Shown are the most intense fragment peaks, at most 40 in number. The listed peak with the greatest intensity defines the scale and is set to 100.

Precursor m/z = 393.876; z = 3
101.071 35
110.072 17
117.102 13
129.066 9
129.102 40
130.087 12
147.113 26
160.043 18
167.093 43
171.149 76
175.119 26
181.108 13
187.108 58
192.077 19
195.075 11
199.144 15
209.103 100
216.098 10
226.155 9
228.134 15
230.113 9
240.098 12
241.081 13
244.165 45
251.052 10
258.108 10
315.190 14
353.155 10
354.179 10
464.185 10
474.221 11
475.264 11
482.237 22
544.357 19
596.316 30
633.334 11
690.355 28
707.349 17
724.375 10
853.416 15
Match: VVQEQGTH(cam)PK (70%); or another sequence or form (30%)
Peak identities: 101.071 -> immonium Q | 110.072 -> immonium H | 129.102 -> y1-H2O | 130.087 -> y1-NH3 | 147.113 -> y1 | 171.149 -> a2 | 199.144 -> b2 | 226.155 -> y2-H2O | 244.165 -> y2 | 353.155 -> int GTH(cam) | 354.179 -> y6-NH3²⁺ | 482.237 -> y8-H2O²⁺ | 596.316 -> y5 | 707.349 -> y6-NH3 | 724.375 -> y6 | 853.416 -> y7

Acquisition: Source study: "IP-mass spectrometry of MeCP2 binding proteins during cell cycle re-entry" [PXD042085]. Species of origin: Mus musculus. Sample conditions: strain: NIH3T3; material: cells; time: 9 hours. For digestion, trypsin was used. Data acquired on Q Exactive.